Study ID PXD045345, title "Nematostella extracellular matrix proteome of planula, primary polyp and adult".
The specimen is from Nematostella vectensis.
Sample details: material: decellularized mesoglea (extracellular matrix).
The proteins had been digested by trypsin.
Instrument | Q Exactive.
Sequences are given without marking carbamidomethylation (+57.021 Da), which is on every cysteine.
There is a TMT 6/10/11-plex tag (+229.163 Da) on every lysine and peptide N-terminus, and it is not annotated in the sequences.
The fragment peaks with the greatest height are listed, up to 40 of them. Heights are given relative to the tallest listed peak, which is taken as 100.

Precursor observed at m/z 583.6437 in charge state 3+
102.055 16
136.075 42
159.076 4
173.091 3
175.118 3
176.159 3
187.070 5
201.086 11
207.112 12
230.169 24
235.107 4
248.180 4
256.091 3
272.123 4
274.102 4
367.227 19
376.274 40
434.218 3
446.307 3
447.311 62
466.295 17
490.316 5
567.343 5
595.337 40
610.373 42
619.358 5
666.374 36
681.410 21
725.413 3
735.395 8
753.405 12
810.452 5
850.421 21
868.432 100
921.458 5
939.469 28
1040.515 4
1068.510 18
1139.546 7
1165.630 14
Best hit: HVEASDAEAYAK (confident, 99%)
Theoretical neutral mass: 1747.9147 Da
Precursor error: -3.1 ppm
Explained intensity: 94%
Cleavages seen: 11 of 11
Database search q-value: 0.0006
From protein: Ras-related protein Rab-21 (NEMVEDRAFT_v1g172228, A7SMT0)
Species: Nematostella vectensis
Precursor neutral mass: 1747.909 Da
Order not fixed by the main ion series: none
Peaks accounted for:
mz,ion
102.055,imm. E
136.075,imm. Y
159.076,int(AS)
173.091,int(EA-CO)
187.070,int(DA)
201.086,int(EA)
207.112,int(AY-CO)
230.169,tag ion
235.107,int(AY)
256.091,int(ASD-H2O)
272.123,int(AEA)
274.102,int(ASD)
367.227,b1
376.274,y1
447.311,y2
466.295,b2
567.343,a3
595.337,b3
610.373,y3
666.374,b4
681.410,y4
725.413,a5
735.395,b5-H2O
753.405,b5
810.452,y5
850.421,b6-H2O
868.432,b6
921.458,b7-H2O
939.469,b7
1040.515,a8
1068.510,b8
1139.546,b9